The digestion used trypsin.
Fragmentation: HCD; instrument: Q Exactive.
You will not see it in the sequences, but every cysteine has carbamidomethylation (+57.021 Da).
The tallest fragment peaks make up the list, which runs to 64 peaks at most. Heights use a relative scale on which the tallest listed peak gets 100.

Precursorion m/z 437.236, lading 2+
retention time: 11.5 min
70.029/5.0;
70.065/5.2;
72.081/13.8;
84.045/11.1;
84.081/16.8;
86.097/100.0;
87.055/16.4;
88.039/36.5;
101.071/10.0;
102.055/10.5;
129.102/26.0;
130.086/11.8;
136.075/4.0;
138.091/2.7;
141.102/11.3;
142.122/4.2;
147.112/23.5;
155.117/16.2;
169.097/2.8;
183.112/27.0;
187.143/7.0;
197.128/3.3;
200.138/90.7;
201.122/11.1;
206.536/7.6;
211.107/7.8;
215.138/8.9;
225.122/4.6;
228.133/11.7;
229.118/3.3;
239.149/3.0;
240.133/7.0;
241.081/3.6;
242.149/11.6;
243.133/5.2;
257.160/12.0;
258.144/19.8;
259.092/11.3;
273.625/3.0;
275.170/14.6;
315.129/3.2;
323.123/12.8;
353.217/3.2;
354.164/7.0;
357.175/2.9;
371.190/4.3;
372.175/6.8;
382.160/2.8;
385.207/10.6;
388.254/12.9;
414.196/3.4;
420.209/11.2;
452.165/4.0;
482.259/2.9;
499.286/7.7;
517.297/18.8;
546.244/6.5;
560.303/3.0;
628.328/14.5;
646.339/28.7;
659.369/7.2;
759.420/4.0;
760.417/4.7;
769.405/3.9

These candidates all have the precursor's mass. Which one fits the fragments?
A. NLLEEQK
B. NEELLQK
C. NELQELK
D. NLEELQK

(D)
Matched b and y ions: 5 for A, 4 for B, 4 for C and 8 for D.

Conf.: secure
Ion assignments: L/I immonium 86.097, a2 200.138, y5 646.339, y1-H2O 129.102, y1 147.112, y2-NH3 258.144, y4 517.297, K-NH3 immonium 84.081, a1 87.055, y2 275.170, y5-H2O 628.328, y3 388.254, y2-H2O 257.160, y1-NH3 130.086, b2 228.133, internal LQ 242.149, internal EE 259.092, E-H2O immonium 84.045, E immonium 102.055, Q immonium 101.071, internal LE-CO 215.138, b2-NH3 211.107, y4-H2O 499.286, internal LEE-H2O 354.164, internal LEE 372.175, internal LE 243.133, internal LE-H2O 225.122, internal ELQ 371.190, y6 759.420, internal EE-H2O 241.081, b3 357.175